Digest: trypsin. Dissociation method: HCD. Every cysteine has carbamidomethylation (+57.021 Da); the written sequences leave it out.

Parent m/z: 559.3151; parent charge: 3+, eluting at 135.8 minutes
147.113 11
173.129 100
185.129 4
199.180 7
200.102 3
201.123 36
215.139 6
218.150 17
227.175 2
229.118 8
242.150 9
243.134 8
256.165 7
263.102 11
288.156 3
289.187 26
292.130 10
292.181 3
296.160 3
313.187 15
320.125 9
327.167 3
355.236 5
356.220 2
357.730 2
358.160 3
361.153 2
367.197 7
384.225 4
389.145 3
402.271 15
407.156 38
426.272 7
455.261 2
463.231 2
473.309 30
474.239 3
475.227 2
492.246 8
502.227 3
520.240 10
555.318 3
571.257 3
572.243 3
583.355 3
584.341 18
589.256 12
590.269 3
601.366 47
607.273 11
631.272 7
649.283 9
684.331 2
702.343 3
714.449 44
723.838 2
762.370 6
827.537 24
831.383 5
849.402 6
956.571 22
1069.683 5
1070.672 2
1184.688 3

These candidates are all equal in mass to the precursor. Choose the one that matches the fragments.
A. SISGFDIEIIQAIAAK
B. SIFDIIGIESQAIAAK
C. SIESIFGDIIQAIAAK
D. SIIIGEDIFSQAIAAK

Answer: A, SISGFDIEIIQAIAAK. b and y ions that find a matching peak: 16 for A, 7 for B, 11 for C and 7 for D.

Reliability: very high
Ion assignments:
173.129 a2
601.366 y6
714.449 y7
407.156 int. SGFD
201.123 b2
473.309 y5
289.187 y3
827.537 y8
956.571 y9
584.341 y6-NH3
218.150 y2
313.187 int. IQA
402.271 y4
589.256 b6-H2O
147.113 y1
607.273 b6
263.102 int. FD
292.130 int. SGF
320.125 int. GFD
242.150 int. IQ
243.134 int. IE
492.246 b5
229.118 int. DI
426.272 int. IIQA
256.165 int. AIA
199.180 int. II-CO
849.402 b8
215.139 int. IE-CO
831.383 b8-H2O
355.236 int. IIQ
185.129 int. AI
384.225 int. QAIA
358.160 int. DIE
702.343 b7-H2O
200.102 int. QA
288.156 b3
327.167 b4-H2O
1184.688 y11
474.239 b5-H2O
227.175 int. II
357.730 y7^2+
356.220 int. IEI